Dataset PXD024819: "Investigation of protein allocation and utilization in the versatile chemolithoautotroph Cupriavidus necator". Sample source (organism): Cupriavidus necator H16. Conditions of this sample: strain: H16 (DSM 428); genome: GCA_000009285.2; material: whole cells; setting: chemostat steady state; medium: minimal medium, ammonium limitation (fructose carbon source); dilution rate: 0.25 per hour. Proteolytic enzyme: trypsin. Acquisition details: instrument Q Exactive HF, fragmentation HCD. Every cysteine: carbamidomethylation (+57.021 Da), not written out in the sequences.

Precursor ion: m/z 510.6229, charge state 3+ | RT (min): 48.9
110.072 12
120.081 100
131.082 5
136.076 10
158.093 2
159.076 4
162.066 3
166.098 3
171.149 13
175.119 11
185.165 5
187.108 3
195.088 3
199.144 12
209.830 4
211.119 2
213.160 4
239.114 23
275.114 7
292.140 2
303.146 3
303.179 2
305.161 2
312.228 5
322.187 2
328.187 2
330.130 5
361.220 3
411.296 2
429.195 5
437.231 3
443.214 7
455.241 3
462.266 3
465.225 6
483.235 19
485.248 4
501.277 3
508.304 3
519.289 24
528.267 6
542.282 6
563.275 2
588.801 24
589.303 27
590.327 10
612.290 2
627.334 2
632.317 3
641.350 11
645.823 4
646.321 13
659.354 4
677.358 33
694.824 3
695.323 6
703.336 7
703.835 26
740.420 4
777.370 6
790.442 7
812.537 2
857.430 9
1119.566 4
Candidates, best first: {"VVIVDDVISAGTSVR": "99%"}
Modified residues: none | Calculated monoisotopic mass: 1528.8461 Da | Error: +0.5 ppm | Species: Cupriavidus necator | Neutral mass: 1528.847 Da | Order not fixed by the main ion series: S13-V14
Fragment ions: 677.358 -> y7, 519.289 -> y5, 171.149 -> a2, 199.144 -> b2, 641.350 -> b6, 175.119 -> y1, 590.327 -> y6, 443.214 -> internal IVDD, 790.442 -> y8, 312.228 -> b3, 330.130 -> internal VDD, 429.195 -> internal VDDV, 659.354 -> y7-H2O, 740.420 -> b7, 1119.566 -> y11, 462.266 -> y4, 361.220 -> y3, 501.277 -> y5-H2O, 328.187 -> internal IVD, 411.296 -> b4, 158.093 -> y1-NH3